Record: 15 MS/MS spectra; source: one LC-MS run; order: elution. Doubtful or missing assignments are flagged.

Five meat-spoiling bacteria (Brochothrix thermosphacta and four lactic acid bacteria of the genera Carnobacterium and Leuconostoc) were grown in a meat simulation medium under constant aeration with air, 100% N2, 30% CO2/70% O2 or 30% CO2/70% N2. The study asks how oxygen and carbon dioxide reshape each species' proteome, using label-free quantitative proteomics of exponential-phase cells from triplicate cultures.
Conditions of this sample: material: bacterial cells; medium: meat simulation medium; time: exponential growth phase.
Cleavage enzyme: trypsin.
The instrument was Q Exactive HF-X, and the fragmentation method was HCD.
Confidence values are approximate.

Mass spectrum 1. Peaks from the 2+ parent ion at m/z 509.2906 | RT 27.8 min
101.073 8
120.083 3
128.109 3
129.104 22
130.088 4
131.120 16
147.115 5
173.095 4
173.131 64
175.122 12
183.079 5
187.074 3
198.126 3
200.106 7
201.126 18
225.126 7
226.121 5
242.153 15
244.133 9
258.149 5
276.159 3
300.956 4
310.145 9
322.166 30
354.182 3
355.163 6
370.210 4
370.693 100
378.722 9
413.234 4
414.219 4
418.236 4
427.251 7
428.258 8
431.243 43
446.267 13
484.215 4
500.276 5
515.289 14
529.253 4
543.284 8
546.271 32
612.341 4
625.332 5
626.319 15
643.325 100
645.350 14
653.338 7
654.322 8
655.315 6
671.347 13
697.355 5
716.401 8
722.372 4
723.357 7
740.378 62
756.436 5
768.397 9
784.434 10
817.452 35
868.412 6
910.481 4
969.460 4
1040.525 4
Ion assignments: 101.073 -> Imm-Q, 129.104 -> y1-H2O, 130.088 -> y1-NH3, 147.115 -> y1, 173.131 -> a2, 201.126 -> b2, 258.149 -> y2-H2O, 276.159 -> y2, 418.236 -> y4, 716.401 -> y7, 817.452 -> y8
Sequence: TVTAVQAAEK [confident]
Mass error: +16.1 ppm; Cleavages seen: 5 of 9

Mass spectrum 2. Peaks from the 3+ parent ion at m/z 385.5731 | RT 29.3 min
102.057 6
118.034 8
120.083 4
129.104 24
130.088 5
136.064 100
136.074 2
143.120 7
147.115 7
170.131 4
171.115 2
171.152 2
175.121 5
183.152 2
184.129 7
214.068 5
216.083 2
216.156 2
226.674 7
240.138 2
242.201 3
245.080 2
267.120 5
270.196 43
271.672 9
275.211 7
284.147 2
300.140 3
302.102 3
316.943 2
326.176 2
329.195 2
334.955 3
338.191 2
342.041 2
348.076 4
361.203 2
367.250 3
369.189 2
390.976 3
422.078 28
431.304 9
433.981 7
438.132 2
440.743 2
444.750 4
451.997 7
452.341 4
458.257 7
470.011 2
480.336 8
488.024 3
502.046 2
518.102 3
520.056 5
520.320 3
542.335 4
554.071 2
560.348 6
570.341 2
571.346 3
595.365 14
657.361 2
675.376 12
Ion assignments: 102.057 -> Imm-E, 129.104 -> y1-H2O, 130.088 -> y1-NH3, 147.115 -> y1, 175.121 -> b3-H2O²⁺, 184.129 -> b3²⁺, 216.156 -> y4²⁺, 242.201 -> a2, 270.196 -> b2, 271.672 -> y5-H2O²⁺, 275.211 -> y2, 302.102 -> int DEG, 326.176 -> int PID, 338.191 -> y6²⁺, 367.250 -> b3, 431.304 -> y4, 452.341 -> a4, 480.336 -> b4, 542.335 -> y5-H2O, 560.348 -> y5, 595.365 -> b5, 657.361 -> y6-H2O, 675.376 -> y6
Sequence: RLPIDEGVKK [confident]
Mass error: +13.5 ppm; Cleavages seen: 7 of 9

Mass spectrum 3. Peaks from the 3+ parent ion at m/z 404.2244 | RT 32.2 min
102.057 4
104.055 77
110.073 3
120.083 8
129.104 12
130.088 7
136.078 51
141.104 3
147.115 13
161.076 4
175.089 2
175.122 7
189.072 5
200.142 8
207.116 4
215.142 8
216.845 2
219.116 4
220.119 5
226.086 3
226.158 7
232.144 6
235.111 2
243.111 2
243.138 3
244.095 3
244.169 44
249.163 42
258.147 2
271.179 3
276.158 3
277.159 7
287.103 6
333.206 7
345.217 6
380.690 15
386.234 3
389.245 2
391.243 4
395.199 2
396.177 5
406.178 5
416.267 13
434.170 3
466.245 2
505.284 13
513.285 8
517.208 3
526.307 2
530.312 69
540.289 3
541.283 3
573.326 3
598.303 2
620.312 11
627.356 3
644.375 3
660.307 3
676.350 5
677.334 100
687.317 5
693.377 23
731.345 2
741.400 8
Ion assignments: 102.057 -> Imm-E, 110.073 -> Imm-H, 129.104 -> y1-H2O, 130.088 -> y1-NH3, 147.115 -> y1, 215.142 -> a2, 243.138 -> b2, 258.147 -> y2-H2O, 276.158 -> y2, 389.245 -> y3, 526.307 -> y4, 540.289 -> y9-H2O²⁺, 627.356 -> y5, 741.400 -> y6
Sequence: IENINTHLEK [probable]
Mass error: +13.2 ppm; Cleavages seen: 7 of 9
Probably co-isolated: MGDNFPK, 2+, precursor 404.69. Ions: 189.072 -> b2, 244.169 -> y2, 391.243 -> y3, 505.284 -> y4, 620.312 -> y5, 677.334 -> y6

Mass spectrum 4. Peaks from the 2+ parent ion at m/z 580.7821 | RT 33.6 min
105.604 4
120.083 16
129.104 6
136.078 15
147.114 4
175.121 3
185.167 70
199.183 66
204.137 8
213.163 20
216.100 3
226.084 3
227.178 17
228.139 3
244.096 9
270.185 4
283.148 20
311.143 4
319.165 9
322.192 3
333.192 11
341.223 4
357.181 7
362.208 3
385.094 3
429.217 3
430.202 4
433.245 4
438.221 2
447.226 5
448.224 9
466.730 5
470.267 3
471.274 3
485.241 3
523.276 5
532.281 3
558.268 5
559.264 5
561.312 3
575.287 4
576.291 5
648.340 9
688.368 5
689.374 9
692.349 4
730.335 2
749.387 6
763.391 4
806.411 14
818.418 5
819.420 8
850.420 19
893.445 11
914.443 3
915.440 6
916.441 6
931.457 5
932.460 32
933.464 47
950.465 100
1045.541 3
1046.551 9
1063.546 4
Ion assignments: 120.083 -> Imm-F, 129.104 -> y1-H2O, 136.078 -> Imm-Y, 147.114 -> y1, 283.148 -> a2, 311.143 -> b2, 362.208 -> y4, 433.245 -> y5, 692.349 -> y7, 763.391 -> y8, 850.420 -> y9
Sequence: FYSAC(cam)VAGSAK [probable]
Mass error: +14.2 ppm; Cleavages seen: 6 of 10

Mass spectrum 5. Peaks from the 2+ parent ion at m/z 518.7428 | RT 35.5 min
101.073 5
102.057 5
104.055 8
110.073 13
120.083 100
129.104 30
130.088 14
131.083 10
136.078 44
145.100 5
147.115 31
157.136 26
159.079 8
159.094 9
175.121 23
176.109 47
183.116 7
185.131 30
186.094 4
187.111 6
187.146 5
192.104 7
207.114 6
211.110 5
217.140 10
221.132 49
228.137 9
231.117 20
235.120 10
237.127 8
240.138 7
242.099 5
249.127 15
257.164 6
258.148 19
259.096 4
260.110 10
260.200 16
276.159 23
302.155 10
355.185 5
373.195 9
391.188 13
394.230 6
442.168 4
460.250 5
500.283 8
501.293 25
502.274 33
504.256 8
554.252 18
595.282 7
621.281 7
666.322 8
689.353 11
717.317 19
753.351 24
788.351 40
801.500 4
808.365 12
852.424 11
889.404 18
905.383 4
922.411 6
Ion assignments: 102.057 -> Imm-E, 120.083 -> Imm-F, 129.104 -> y1-H2O, 130.088 -> y1-NH3, 136.078 -> Imm-Y, 147.115 -> y1, 221.132 -> a2, 231.117 -> b2-H2O, 249.127 -> b2, 258.148 -> y2-H2O, 276.159 -> y2, 302.155 -> b3-H2O, 391.188 -> y3, 442.168 -> int YYD, 554.252 -> y4, 717.317 -> y5, 788.351 -> y6, 889.404 -> y7
Sequence: FTAYYDEK [confident]
Mass error: +15.5 ppm; Cleavages seen: 7 of 7

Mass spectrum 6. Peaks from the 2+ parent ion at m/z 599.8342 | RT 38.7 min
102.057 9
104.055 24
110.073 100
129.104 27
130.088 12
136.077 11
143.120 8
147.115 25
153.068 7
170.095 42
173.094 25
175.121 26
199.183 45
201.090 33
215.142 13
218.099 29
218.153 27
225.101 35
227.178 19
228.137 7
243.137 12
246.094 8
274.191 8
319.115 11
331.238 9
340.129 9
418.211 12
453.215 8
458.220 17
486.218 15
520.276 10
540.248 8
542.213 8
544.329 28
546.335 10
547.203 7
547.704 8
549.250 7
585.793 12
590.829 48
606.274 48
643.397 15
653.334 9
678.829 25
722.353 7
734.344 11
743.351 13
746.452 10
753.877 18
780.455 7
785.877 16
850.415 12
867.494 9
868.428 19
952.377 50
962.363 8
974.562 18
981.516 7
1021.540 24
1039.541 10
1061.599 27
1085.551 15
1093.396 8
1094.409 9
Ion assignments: 110.073 -> Imm-H, 129.104 -> y1-H2O, 130.088 -> y1-NH3, 147.115 -> y1, 218.153 -> y2, 225.101 -> b2, 331.238 -> y3, 340.129 -> b3, 453.215 -> b4, 540.248 -> b5, 546.335 -> y5, 590.829 -> precursor-H2O²⁺, 653.334 -> b6, 722.353 -> b7-H2O, 746.452 -> y7, 850.415 -> b8-H2O, 868.428 -> b8, 974.562 -> y9, 981.516 -> b9, 1061.599 -> y10
Sequence: HSDLSISQIAK [confident]
Mass error: +15.4 ppm; Cleavages seen: 9 of 10

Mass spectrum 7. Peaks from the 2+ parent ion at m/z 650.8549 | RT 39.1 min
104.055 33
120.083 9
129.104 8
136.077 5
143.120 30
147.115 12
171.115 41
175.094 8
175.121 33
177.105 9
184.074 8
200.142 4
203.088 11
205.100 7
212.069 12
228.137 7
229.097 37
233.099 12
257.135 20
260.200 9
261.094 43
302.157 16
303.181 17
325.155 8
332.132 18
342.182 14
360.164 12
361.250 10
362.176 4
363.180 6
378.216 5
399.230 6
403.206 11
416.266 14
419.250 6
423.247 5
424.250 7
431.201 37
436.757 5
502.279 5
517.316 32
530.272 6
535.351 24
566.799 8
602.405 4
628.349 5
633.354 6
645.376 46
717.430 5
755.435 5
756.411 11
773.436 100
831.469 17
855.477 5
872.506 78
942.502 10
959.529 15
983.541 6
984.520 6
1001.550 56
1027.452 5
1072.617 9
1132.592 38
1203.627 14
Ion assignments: 129.104 -> y1-H2O, 147.115 -> y1, 212.069 -> b2-NH3, 229.097 -> b2, 260.200 -> y2, 325.155 -> b3-NH3, 342.182 -> b3, 361.250 -> y3, 717.430 -> y6, 831.469 -> y7, 942.502 -> y8-NH3, 959.529 -> y8, 1072.617 -> y9
Sequence: NNLQNDQLTLK [probable]
Mass error: +13.0 ppm; Cleavages seen: 7 of 10
Probably co-isolated: VAMEVQQTLQR, 2+, precursor 651.85. Ions: 171.115 -> b2, 175.121 -> y1, 302.157 -> b3, 303.181 -> y2, 416.266 -> y3, 431.201 -> b4, 517.316 -> y4, 530.272 -> b5, 645.376 -> y5, 773.436 -> y6, 872.506 -> y7, 1001.550 -> y8, 1132.592 -> y9, 1203.627 -> y10

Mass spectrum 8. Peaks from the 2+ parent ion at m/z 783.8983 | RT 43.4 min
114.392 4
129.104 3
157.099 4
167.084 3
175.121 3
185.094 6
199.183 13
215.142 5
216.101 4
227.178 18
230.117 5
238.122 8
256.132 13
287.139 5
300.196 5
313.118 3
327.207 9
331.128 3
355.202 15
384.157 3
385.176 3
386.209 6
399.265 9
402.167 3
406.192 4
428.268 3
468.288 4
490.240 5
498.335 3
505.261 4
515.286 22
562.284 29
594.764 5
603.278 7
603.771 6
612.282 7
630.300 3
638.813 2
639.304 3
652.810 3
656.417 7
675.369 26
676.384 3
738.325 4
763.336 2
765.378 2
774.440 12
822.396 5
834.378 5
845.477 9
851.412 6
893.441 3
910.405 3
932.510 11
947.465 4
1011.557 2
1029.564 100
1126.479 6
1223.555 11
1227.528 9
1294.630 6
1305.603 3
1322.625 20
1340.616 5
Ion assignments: 129.104 -> y1-H2O, 199.183 -> a2, 227.178 -> b2, 910.405 -> y8, 1126.479 -> y10, 1227.528 -> y11, 1340.616 -> y12
Sequence: ILITSEDNFGNESK [probable]
Mass error: +15.8 ppm; Cleavages seen: 4 of 13
Probably co-isolated: EITNYIASGEPMDK, 2+, precursor 784.38. Ions: 490.240 -> y4, 763.336 -> y7, 834.378 -> y8, 947.465 -> y9

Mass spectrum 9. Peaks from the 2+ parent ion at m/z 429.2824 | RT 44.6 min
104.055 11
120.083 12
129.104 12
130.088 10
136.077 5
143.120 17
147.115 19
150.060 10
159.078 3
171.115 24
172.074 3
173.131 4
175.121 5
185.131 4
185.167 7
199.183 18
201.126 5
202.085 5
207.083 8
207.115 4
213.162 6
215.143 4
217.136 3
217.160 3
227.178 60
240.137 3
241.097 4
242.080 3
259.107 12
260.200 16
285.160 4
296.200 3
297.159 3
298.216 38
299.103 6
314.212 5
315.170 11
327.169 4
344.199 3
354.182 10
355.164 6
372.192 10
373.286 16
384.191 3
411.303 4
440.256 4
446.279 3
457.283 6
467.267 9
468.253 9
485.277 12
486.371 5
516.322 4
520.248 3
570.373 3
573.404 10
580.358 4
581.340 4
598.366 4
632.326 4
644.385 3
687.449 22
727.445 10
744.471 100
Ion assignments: 129.104 -> y1-H2O, 130.088 -> y1-NH3, 143.120 -> a1, 147.115 -> y1, 171.115 -> b1, 260.200 -> y2, 285.160 -> b2, 296.200 -> int SIL-H2O, 297.159 -> int NSI-H2O, 314.212 -> int SIL, 315.170 -> int NSI, 344.199 -> a3, 354.182 -> b3-H2O, 355.164 -> b3-NH3, 372.192 -> b3, 373.286 -> y3, 457.283 -> a4, 467.267 -> b4-H2O, 468.253 -> b4-NH3, 485.277 -> b4, 486.371 -> y4, 573.404 -> y5, 580.358 -> b5-H2O, 581.340 -> b5-NH3, 598.366 -> b5, 687.449 -> y6
Sequence: (ac)-KNSILIK [unlikely]; alternatively EKNIIIK [unlikely]

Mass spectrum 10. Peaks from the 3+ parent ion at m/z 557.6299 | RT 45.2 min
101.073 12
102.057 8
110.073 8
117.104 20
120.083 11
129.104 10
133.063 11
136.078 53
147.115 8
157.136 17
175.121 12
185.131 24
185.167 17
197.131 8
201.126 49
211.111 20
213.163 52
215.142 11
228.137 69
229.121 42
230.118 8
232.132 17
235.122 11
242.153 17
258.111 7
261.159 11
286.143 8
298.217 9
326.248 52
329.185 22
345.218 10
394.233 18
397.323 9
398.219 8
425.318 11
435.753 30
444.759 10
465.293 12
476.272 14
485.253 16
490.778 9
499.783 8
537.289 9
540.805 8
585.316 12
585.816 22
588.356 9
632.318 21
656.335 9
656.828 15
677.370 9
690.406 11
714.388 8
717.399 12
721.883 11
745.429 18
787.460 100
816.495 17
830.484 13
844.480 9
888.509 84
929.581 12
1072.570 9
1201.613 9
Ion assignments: 101.073 -> Imm-Q, 102.057 -> Imm-E, 110.073 -> Imm-H, 120.083 -> Imm-F, 129.104 -> y1-H2O, 147.115 -> y1, 201.126 -> a2, 211.111 -> b2-H2O, 229.121 -> b2, 261.159 -> y2, 398.219 -> y3, 485.253 -> y4, 632.318 -> y5, 656.335 -> y11-H2O²⁺, 656.828 -> y11-NH3²⁺, 721.883 -> y12²⁺, 1072.570 -> y9, 1201.613 -> y10
Sequence: VEIQEAQQLFSHNK [confident]
Mass error: +15.2 ppm; Cleavages seen: 8 of 13

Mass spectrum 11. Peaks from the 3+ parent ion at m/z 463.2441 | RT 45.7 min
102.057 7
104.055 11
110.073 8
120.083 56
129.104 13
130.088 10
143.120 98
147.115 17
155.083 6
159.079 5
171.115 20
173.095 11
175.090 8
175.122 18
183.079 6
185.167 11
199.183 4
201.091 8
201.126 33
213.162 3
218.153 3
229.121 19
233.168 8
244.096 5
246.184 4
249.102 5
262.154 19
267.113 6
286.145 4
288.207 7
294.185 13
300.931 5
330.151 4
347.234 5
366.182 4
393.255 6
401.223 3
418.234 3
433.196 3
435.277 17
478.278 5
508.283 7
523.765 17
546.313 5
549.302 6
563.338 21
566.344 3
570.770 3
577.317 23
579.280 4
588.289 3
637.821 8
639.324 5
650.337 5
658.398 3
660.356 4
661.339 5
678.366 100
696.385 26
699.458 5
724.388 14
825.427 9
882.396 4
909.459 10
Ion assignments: 102.057 -> Imm-E, 104.055 -> Imm-M, 110.073 -> Imm-H, 120.083 -> Imm-F, 129.104 -> y1-H2O, 130.088 -> y1-NH3, 147.115 -> y1, 185.167 -> a2, 213.162 -> b2, 294.185 -> y2, 366.182 -> int VEH, 393.255 -> y3, 508.283 -> y4, 523.765 -> y9²⁺, 579.280 -> y10-H2O²⁺, 588.289 -> y10²⁺, 637.821 -> y11²⁺, 639.324 -> y5, 650.337 -> b6, 909.459 -> y8
Sequence: IVEHGNVMDVFK [confident]
Mass error: +10.0 ppm; Cleavages seen: 10 of 11

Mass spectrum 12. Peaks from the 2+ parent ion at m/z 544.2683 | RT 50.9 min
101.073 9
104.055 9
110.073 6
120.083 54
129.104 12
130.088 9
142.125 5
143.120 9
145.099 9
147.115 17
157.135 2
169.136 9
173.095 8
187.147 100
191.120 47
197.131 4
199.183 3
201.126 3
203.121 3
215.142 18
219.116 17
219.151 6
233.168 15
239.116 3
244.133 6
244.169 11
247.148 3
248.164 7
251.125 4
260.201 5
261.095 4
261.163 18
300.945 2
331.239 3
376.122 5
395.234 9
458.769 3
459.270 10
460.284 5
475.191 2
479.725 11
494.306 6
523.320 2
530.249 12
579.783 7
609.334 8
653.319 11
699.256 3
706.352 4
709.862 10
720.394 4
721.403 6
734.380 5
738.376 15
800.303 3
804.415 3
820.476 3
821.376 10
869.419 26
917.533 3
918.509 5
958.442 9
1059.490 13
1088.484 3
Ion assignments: 104.055 -> Imm-M, 120.083 -> Imm-F, 129.104 -> y1-H2O, 130.088 -> y1-NH3, 147.115 -> y1, 191.120 -> a2, 219.116 -> b2, 248.164 -> y2, 376.122 -> int MED, 395.234 -> y3, 475.191 -> int MEDV, 494.306 -> y4, 609.334 -> y5, 738.376 -> y6, 869.419 -> y7
Sequence: AFMEDVFTK [confident]
Mass error: +15.1 ppm; Cleavages seen: 7 of 8
Probably co-isolated: TIIFVTHDMDEALK, 3+, precursor 544.95. Ions: 215.142 -> b2, 260.201 -> y2, 331.239 -> y3, 460.284 -> y4, 706.352 -> y6, 958.442 -> y8, 1059.490 -> y9

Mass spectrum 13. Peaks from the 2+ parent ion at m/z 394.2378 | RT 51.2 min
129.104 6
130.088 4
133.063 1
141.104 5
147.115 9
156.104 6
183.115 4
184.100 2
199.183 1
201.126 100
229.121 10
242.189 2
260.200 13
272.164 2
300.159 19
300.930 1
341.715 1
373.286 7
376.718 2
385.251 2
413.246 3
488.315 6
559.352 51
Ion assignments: 129.104 -> y1-H2O, 130.088 -> y1-NH3, 147.115 -> y1, 201.126 -> a2, 229.121 -> b2, 242.189 -> y2-H2O, 260.200 -> y2, 272.164 -> a3, 300.159 -> b3, 373.286 -> y3, 413.246 -> int IADI, 488.315 -> y4, 559.352 -> y5
Sequence: DIADILK [confident]
Mass error: +15.6 ppm; Cleavages seen: 5 of 6

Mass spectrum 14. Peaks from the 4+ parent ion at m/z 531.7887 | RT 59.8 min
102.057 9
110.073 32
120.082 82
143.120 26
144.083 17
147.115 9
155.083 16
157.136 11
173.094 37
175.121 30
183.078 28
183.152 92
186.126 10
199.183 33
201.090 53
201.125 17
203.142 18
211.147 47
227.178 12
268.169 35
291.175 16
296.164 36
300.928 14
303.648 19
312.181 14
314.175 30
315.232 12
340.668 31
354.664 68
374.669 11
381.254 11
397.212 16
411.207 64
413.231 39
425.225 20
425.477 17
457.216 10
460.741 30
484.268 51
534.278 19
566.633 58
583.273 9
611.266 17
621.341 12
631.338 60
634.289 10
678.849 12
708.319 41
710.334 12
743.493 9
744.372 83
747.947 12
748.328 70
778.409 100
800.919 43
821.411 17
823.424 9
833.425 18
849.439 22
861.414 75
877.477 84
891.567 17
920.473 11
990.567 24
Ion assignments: 102.057 -> a1, 110.073 -> Imm-H, 120.082 -> Imm-F, 173.094 -> a2, 175.121 -> y1, 183.078 -> b2-H2O, 183.152 -> int LP-CO, 199.183 -> int IL-CO, 201.090 -> b2, 211.147 -> int LP, 227.178 -> int IL, 296.164 -> b3-H2O, 312.181 -> y2, 314.175 -> b3, 413.231 -> y3, 457.216 -> int PLMD, 484.268 -> y4, 534.278 -> y13³⁺, 566.633 -> y14³⁺, 621.341 -> y10²⁺, 631.338 -> y5, 678.849 -> y11²⁺, 708.319 -> int PLMDNH, 744.372 -> y12²⁺, 778.409 -> y6, 800.919 -> y13²⁺, 849.439 -> y14²⁺, 877.477 -> y7, 990.567 -> y8
Sequence: EAILPLMDNHLVFFATHR [confident]
Mass error: +12.7 ppm; Cleavages seen: 15 of 17

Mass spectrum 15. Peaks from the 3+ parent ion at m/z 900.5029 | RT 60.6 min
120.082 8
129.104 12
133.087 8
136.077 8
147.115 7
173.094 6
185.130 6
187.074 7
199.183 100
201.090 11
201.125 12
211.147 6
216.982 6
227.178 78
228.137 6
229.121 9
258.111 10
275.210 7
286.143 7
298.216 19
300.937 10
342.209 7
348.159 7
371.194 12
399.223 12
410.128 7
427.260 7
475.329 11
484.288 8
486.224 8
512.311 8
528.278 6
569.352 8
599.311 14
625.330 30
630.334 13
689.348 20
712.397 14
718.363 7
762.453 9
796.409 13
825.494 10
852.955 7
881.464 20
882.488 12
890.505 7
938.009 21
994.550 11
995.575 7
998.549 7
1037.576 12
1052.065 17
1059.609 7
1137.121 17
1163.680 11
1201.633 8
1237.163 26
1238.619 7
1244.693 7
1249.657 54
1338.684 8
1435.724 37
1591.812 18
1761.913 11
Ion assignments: 120.082 -> Imm-F, 129.104 -> y1-H2O, 147.115 -> y1, 173.094 -> int TA, 185.130 -> int LA, 187.074 -> int EG, 199.183 -> a2, 201.090 -> int AE, 201.125 -> int SI, 227.178 -> b2, 228.137 -> int GLG, 229.121 -> int ID, 258.111 -> int AEG, 275.210 -> y2, 286.143 -> int GID, 298.216 -> b3, 342.209 -> int IDI, 371.194 -> int LAEG, 427.260 -> b4, 475.329 -> y4, 484.288 -> b5, 625.330 -> y11²⁺, 712.397 -> b7, 718.363 -> y13²⁺, 796.409 -> y15²⁺, 852.955 -> y16²⁺, 881.464 -> y17²⁺, 890.505 -> y8, 938.009 -> y18²⁺, 994.550 -> y19²⁺, 1037.576 -> y9, 1052.065 -> y20²⁺, 1137.121 -> y22²⁺, 1201.633 -> y23²⁺, 1237.163 -> y24²⁺, 1249.657 -> y11, 1435.724 -> y13, 1591.812 -> y15, 1761.913 -> y17
Sequence: LLAEGIDIIGLGVGEPDFQTADSIKK [confident]
Mass error: +16.3 ppm; Cleavages seen: 17 of 25